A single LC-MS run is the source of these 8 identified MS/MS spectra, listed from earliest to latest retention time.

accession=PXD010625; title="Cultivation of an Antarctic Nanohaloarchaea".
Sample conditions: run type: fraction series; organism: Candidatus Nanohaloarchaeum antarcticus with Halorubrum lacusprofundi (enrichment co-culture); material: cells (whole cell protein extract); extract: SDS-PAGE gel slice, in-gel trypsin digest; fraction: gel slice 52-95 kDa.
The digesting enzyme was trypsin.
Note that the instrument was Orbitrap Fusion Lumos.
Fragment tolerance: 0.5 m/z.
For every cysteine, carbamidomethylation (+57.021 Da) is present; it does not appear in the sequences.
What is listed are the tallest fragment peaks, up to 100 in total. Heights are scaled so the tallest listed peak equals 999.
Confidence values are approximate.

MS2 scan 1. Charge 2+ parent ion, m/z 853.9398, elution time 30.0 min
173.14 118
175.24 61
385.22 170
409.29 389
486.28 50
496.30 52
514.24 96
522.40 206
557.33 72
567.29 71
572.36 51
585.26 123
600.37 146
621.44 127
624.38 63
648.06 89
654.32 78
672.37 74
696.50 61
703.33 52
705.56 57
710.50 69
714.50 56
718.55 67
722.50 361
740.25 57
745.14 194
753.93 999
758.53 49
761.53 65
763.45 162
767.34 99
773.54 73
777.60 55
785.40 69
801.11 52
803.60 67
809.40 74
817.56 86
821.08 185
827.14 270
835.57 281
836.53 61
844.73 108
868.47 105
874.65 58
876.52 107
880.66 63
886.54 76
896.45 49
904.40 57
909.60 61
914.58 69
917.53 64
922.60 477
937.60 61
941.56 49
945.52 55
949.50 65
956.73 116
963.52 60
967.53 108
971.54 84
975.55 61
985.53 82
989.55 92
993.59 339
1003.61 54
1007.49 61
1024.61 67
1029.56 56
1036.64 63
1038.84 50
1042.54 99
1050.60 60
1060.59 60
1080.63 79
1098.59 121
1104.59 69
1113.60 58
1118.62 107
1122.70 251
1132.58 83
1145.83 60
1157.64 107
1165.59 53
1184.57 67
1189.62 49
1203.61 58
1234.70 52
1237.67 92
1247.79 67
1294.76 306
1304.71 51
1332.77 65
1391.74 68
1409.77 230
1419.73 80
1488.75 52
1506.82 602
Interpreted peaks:
173.14,a2
175.24,y1
385.22,a4
409.29,y3
522.40,y4
557.33,a6
567.29,b6-18
585.26,b6
621.44,y5
648.06,y12(2+)
714.50,b7
722.50,y6
745.14,y14-18(2+)
753.93,y14(2+)
767.34,b8-18
785.40,b8
803.60,y15(2+)
817.56,y7-18
835.57,y7
836.53,y7 13C
922.60,y8
967.53,b10-18
975.55,y9-18
985.53,b10
993.59,y9
1104.59,y10-18
1122.70,y10
1157.64,a12
1237.67,y11
1294.76,y12
1391.74,y13-18
1409.77,y13
1488.75,y14-18
1506.82,y14
Top hit: TVPDGDEASLTVLPHR
Chance of being right: 99%
Not ruled out: none
Chemical formula: C73H119N21O26; Explained intensity: 57%; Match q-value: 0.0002

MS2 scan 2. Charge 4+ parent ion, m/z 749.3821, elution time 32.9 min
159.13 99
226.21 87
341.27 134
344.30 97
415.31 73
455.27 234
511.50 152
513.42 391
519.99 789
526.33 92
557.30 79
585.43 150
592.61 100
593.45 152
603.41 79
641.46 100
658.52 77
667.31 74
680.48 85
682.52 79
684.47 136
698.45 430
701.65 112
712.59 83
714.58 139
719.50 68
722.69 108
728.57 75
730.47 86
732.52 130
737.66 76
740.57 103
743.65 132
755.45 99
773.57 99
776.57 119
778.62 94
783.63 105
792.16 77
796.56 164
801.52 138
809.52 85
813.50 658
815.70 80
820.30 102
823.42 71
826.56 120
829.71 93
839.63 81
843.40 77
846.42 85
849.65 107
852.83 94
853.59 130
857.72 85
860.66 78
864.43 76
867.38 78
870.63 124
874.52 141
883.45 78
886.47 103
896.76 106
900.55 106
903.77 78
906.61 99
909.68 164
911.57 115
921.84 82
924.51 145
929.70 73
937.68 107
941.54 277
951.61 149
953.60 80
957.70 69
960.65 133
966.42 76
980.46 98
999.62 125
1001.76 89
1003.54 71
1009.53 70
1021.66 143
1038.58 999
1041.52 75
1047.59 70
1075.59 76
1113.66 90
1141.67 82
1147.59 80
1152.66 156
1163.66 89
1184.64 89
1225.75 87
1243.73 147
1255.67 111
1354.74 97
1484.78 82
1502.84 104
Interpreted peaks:
513.42,y4
519.99,y9(2+)
593.45,b12(2+)
603.41,b6
641.46,y5
680.48,y6-18
684.47,b7-18
698.45,y6
701.65,b14(2+)
755.45,b8-18
773.57,b8
813.50,y7
826.56,b9-18
924.51,y8-17
941.54,y8
1038.58,y9
1152.66,y10
1502.84,b15
Top hit: TGTPFVVAANKVDTTPGWNPQDGQPIQR
Chance of being right: 99%
Not ruled out: none
Chemical formula: C132H204N38O42; Explained intensity: 38%; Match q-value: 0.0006

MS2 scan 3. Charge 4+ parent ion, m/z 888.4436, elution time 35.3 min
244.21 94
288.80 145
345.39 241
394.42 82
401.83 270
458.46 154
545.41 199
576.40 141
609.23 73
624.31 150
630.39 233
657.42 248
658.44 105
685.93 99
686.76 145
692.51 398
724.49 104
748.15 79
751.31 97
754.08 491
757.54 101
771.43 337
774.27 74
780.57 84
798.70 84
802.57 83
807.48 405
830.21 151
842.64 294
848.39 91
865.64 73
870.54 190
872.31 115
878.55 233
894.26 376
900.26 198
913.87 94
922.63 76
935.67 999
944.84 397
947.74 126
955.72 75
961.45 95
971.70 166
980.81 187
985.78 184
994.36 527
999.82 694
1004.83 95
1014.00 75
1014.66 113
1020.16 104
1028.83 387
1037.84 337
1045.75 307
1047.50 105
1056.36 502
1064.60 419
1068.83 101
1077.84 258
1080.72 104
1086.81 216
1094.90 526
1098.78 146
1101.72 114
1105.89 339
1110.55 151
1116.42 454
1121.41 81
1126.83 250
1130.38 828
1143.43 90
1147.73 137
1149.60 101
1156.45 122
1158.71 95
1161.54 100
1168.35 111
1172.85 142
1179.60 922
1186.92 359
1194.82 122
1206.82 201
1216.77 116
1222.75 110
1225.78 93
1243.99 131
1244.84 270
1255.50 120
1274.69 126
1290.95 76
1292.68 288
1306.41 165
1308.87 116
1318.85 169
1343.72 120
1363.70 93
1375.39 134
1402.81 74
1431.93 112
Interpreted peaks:
288.80,b5(2+)
345.39,b6(2+)
401.83,b7(2+)
458.46,b8(2+)
545.41,y5
576.40,b5
609.23,b11(2+)
692.51,y6
754.08,b21(3+)
802.57,b7
807.48,y7
878.55,y8
894.26,b16(2+)
935.67,y9 or b17-18(2+)
944.84,b17(2+)
947.74,y18(2+)
994.36,b18(2+)
1028.83,b19-18(2+)
1037.84,b19(2+)
1064.60,y10
1094.90,b20(2+)
1101.72,b10
1130.38,b21(2+)
1168.35,y22(2+)
1179.60,y11
1186.92,b22(2+)
1216.77,b11
1225.78,y23(2+)
1292.68,y12
1308.87,b24(2+)
1318.85,y25(2+)
1363.70,y13
1375.39,y26(2+)
1402.81,b13
1431.93,y27(2+)
Top hit: RNPAHILIADDADRVETVSNALDEGADFGELAR
Chance of being right: 99%
Not ruled out: none
Chemical formula: C150H240N46O54; Explained intensity: 50%; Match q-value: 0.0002

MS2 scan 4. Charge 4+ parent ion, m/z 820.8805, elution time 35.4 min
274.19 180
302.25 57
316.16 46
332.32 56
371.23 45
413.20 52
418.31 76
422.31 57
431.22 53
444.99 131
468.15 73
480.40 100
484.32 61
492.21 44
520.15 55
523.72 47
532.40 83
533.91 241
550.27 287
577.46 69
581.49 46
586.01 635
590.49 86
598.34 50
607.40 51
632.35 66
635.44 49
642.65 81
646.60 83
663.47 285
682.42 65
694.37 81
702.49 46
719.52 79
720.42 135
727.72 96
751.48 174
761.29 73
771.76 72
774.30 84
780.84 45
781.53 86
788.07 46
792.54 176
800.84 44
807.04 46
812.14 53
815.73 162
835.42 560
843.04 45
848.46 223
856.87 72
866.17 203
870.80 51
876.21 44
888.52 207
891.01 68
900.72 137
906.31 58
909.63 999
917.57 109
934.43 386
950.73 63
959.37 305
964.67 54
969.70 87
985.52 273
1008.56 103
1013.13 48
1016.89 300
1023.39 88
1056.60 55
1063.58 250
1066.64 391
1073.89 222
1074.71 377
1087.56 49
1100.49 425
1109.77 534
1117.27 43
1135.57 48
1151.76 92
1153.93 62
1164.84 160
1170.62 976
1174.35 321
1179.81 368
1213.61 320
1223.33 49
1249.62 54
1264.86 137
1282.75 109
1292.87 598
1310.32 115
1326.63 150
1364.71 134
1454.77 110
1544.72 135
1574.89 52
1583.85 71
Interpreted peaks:
274.19,y2
332.32,b6(2+)
371.23,y3-18
418.31,b8(2+)
422.31,b4
532.40,b10(2+) or b5-18
550.27,b5
632.35,y5
635.44,a6
663.47,b6
702.49,b7-18
720.42,b7
761.29,y6
792.54,y13(2+)
835.42,b8
848.46,y7
866.17,y14(2+)
909.63,y15(2+)
917.57,b9-17
934.43,b9
959.37,y16(2+)
985.52,y8
1016.89,y17(2+)
1063.58,b10
1073.89,y18(2+)
1100.49,y9
1109.77,y19(2+)
1174.35,y20(2+)
1213.61,y10
1249.62,b12
1326.63,y11
1364.71,b13
1454.77,y12
1544.72,b28-18(2+)
1583.85,y13
Top hit: AHVNQIGDVEADDVSFEQILDHSEENDVR
Chance of being right: 99%
Not ruled out: none
Chemical formula: C137H210N40O54; Explained intensity: 49%; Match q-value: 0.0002

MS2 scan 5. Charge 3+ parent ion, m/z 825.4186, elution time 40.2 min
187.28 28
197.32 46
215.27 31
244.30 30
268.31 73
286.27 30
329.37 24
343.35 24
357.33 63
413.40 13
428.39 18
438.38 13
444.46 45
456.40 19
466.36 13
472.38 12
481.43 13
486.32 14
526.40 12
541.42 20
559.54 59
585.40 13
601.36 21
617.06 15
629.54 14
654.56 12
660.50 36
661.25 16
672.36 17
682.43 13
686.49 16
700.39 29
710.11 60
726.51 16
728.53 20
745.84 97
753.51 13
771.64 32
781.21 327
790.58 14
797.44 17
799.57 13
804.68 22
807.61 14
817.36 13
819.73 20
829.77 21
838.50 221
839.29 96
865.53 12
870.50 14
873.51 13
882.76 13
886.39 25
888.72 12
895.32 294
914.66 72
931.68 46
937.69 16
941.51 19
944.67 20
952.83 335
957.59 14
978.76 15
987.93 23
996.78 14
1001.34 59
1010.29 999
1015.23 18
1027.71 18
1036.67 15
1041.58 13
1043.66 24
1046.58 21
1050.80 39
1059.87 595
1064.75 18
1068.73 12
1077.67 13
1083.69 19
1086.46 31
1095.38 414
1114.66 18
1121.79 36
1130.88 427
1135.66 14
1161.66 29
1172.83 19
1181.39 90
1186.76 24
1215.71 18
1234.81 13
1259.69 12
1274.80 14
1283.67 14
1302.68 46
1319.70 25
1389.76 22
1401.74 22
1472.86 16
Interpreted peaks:
187.28,a2
197.32,b2-18
215.27,b2
268.31,b3-18
286.27,b3
329.37,a4
357.33,b4
444.46,y3
559.54,y4
660.50,y12(2+)
710.11,y13(2+)
745.84,y14(2+)
781.21,y15(2+)
819.73,parent-18(3+)
829.77,y16-18(2+)
838.50,y16(2+)
895.32,y17(2+)
931.68,y8
952.83,y18(2+)
1001.34,y19-18(2+)
1010.29,y19(2+)
1043.66,y9-17
1050.80,y20-18(2+)
1059.87,y20(2+)
1095.38,y21(2+)
1121.79,y22-18(2+)
1130.88,y22(2+)
1181.39,y23(2+)
1319.70,y12
Top hit: LTAAVDDLDAAVSTAESVADDRLR
Chance of being right: 99%
Not ruled out: none
Chemical formula: C102H172N30O41; Explained intensity: 77%; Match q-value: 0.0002

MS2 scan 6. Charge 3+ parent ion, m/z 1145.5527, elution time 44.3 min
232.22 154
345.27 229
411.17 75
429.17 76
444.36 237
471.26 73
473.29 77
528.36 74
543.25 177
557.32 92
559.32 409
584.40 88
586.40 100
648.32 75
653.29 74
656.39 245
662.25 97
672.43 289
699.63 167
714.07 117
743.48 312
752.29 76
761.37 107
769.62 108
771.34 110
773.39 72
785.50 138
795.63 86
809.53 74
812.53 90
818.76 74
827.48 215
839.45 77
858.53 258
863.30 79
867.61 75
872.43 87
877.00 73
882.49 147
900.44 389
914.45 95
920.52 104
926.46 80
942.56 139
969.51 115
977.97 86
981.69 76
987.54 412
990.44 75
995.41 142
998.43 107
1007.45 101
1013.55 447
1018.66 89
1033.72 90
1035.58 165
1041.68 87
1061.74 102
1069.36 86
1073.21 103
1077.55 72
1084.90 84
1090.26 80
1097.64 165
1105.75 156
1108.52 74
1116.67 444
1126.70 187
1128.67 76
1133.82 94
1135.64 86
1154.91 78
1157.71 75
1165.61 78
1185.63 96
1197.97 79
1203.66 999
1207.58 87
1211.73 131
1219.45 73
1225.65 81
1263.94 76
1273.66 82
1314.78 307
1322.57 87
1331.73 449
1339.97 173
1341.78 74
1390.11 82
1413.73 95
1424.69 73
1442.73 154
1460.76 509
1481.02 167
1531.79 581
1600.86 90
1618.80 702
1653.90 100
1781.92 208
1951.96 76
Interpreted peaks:
232.22,y2
345.27,y3
411.17,b4-17
444.36,y4
543.25,b5
559.32,y5
656.39,b6
672.43,y6
743.48,y7
771.34,b7
827.48,b16(2+)
858.53,y8
872.43,a8
882.49,b8-18 or y16-18(2+)
900.44,b8
969.51,y9-18
987.54,y9
1013.55,b9
1105.75,y21(2+)
1108.52,b10-18
1116.67,y10 or b21(2+)
1126.70,b10
1185.63,y11-18
1203.66,y11
1207.58,b11-18
1211.73,y23(2+)
1225.65,b11
1331.73,y12
1390.11,y26(2+)
1442.73,y13-18
1460.76,y13
1531.79,y14
1600.86,y15-18
1618.80,y15
1653.90,b16
1781.92,y16
Top hit: AEVQDIDEIIVSLGGNYSAEQSEEDAIDVLGR
Chance of being right: 99%
Not ruled out: none
Chemical formula: C145H232N38O58; Explained intensity: 60%; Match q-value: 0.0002

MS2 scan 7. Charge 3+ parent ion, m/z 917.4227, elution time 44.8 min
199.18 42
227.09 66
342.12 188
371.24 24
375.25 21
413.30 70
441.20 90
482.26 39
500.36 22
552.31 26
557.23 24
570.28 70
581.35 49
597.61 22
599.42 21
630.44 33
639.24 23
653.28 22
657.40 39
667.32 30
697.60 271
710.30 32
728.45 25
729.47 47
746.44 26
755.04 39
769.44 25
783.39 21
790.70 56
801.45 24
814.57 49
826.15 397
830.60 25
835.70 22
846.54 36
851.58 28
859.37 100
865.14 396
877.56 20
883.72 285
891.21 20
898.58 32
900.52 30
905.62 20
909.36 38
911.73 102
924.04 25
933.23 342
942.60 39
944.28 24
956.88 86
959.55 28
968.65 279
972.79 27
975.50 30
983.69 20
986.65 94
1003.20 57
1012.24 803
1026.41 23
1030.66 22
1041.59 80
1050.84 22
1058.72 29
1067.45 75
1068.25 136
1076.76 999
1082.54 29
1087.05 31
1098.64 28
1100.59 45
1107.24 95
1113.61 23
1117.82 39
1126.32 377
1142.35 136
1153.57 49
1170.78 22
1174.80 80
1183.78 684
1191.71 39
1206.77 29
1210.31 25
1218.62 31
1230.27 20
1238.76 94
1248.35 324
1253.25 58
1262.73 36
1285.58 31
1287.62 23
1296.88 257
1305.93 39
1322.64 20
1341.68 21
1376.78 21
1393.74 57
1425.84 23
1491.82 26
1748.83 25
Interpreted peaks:
375.25,y3
482.26,b5-18
500.36,b5
581.35,b6-18
599.42,b6
697.60,y11(2+)
710.30,b7-18
728.45,b7
755.04,y12(2+)
826.15,y14(2+)
846.54,y6
865.14,y23(3+)
883.72,y15(2+)
911.73,parent-18(3+)
933.23,y16(2+)
968.65,y17(2+)
975.50,y7
1012.24,y18(2+)
1076.76,y19(2+)
1082.54,b11-18
1100.59,b11
1126.32,y20(2+)
1174.80,y21-18(2+)
1183.78,y21(2+)
1248.35,y22(2+)
1296.88,y23(2+)
1322.64,y10
1393.74,y11
Top hit: GTPEDVESAVDAADAAFEEWRELSR
Chance of being right: 99%
Not ruled out: none
Chemical formula: C117H176N32O45; Explained intensity: 66%; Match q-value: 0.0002

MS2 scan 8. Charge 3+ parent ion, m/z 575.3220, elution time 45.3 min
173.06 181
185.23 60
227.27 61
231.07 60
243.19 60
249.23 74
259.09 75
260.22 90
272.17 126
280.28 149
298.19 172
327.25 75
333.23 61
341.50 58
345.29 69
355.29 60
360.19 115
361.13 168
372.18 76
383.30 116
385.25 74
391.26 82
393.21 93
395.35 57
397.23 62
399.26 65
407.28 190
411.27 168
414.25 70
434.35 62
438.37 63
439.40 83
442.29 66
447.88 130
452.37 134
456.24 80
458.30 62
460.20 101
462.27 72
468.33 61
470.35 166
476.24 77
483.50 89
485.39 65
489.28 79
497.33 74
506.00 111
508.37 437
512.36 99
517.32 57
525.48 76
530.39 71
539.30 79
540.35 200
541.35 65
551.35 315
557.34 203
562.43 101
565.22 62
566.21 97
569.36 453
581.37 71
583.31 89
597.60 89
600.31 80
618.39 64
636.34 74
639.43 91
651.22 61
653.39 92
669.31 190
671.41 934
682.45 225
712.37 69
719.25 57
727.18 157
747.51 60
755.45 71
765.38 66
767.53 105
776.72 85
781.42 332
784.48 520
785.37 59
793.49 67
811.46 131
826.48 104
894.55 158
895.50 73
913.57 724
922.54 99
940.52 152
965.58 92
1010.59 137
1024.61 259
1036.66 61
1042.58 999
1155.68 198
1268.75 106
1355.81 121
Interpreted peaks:
173.06,b2
243.19,y2-17
260.22,y2
272.17,b3
397.23,b8-18(2+)
407.28,y3
456.24,b5
508.37,y4
551.35,b6-18
569.36,b6
653.39,y5-18
671.41,y5
682.45,b7
727.18,y12(2+)
767.53,y13-18(2+) or y6-17
776.72,y13(2+)
784.48,y6
785.37,y6 13C
793.49,b8-18
811.46,b8
913.57,y7
922.54,b9-18
940.52,b9
1024.61,y8-18
1042.58,y8
1155.68,y9
1268.75,y10
1355.81,y11
Top hit: TAVPSLIEELYTFLK
Chance of being right: 99%
Not ruled out: none
Chemical formula: C82H130N16O24; Explained intensity: 51%; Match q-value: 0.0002